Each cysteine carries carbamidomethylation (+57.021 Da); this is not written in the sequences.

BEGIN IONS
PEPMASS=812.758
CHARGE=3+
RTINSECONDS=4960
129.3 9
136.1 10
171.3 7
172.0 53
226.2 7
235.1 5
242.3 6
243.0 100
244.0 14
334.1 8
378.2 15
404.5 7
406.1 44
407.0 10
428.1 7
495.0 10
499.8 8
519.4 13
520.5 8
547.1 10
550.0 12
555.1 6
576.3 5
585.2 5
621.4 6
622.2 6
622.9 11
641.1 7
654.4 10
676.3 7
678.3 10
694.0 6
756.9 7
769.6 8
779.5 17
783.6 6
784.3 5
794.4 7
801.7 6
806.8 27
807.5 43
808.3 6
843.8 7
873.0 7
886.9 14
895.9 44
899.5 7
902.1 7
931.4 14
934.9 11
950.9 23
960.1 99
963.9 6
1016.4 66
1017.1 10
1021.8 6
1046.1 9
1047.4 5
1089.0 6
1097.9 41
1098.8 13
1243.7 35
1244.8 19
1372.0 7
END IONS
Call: [Carbamyl]-GAAYLGAGFTIKPTFEDHIGSLK
ID confidence: 85%
Modified residues: carbamylation on the N-terminus; Formula: C112H170N28O33; Backbone bonds with an ion: 11 of 22; Stretches of unproven order: G8-K12, P13-E16, H18-I19, G20-K23
Fragment matches:
* 136.1 = immonium Y
* 172.0 = b2
* 242.3 = y2-H2O
* 243.0 = b3
* 378.2 = a4
* 406.1 = b4
* 407.0 = b4 isotope
* 519.4 = b5
* 576.3 = b6
* 654.4 = y6
* 676.3 = a8
* 769.6 = y7
* 779.5 = y22+++
* 806.8 = precursor-H2O+++
* 886.9 = y16-NH3++ or y16-H2O++
* 895.9 = y16++
* 931.4 = y17++
* 1016.4 = y19++
* 1017.1 = b19++
* 1097.9 = y20++
* 1243.7 = y11
* 1244.8 = y11 isotope

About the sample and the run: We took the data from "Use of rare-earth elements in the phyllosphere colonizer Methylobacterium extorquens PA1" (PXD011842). The sample was sourced from Methylorubrum extorquens PA1. The sample: strain: PA1; material: bacterial cells; setting: in planta (Arabidopsis thaliana phyllosphere). Enzymatic digestion was performed using trypsin. Run on Orbitrap Fusion, fragmented with HCD. Fragment masses are of low resolution, good to about 0.5 m/z.